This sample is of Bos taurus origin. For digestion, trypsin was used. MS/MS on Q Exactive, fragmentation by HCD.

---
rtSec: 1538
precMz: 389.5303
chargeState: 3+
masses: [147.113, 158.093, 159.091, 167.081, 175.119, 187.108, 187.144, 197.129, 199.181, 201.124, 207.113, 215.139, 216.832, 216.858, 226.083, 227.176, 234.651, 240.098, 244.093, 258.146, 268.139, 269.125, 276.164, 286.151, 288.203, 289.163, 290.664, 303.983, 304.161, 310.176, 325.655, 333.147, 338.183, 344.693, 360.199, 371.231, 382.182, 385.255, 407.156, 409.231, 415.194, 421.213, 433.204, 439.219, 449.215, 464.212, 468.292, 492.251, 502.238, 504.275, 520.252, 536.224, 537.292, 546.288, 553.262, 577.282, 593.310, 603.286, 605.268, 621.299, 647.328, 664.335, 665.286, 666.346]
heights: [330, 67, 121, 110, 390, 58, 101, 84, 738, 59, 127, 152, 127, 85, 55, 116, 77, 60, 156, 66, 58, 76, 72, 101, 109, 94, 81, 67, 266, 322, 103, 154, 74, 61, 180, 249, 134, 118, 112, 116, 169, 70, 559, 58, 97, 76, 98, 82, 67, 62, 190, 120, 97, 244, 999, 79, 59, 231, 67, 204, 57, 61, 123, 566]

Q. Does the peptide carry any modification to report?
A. No, none to report.

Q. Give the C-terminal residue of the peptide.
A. R, that is, arginine.

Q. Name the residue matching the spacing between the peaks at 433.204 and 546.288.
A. gap=113.084; residue=leucine or isoleucine (L/I); residue mass=113.084

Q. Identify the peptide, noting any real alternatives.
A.
  ERYATLEER (99%)

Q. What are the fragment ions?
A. 158.093: y1-17, 175.119: y1, 268.139: b2-18, 269.125: b2-17, 286.151: b2, 304.161: y2, 415.194: y3-18, 433.204: y3, 449.215: b3, 502.238: b4-18, 520.252: b4, 546.288: y4, 603.286: b5-18, 621.299: b5

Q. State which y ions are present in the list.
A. y1, y2, y3 and y4.

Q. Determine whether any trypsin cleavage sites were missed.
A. After R2; 1 in total.

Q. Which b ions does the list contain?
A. b2, b3, b4 and b5.